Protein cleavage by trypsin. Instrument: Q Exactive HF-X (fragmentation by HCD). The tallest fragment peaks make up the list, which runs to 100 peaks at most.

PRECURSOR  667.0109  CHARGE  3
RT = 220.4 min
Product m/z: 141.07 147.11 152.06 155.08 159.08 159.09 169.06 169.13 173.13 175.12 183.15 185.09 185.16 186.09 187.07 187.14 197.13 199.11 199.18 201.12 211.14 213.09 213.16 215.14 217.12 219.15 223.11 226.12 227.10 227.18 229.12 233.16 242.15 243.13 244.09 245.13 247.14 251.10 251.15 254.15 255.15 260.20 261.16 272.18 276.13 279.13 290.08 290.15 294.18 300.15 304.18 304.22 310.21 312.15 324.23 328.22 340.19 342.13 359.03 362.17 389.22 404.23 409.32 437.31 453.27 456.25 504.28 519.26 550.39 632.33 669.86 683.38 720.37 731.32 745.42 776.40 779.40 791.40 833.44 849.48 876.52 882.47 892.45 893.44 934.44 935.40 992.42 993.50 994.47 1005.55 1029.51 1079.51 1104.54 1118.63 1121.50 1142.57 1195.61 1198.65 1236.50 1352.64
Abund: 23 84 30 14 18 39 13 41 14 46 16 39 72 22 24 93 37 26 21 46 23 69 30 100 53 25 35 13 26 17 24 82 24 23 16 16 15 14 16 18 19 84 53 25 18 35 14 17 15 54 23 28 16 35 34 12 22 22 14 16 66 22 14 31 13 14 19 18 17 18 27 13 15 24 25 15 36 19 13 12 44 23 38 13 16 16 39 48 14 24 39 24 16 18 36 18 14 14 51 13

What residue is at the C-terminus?
The residue is lysine (K).

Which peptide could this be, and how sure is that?
ADIFVDPVLHTAC[Carboxymethyl]ALDIK
Estimated confidence: 99%

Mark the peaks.
147.11 = y(1) | 260.20 = y(2) | 720.37 = y(6) | 791.40 = y(7) | 892.45 = y(8) | 1029.51 = y(9) | 1142.57 = y(10) | 669.86 = y(12)²⁺ | 187.07 = b(2) | 300.15 = b(3) | 169.06 = b(2)-H2O | 159.08 = a(2)
Likely co-fragmented peptide: VLQDVFLDWAK (2+), giving 213.16 = b(2) | 404.23 = y(3) | 456.25 = b(4) | 519.26 = y(4) | 993.50 = y(8)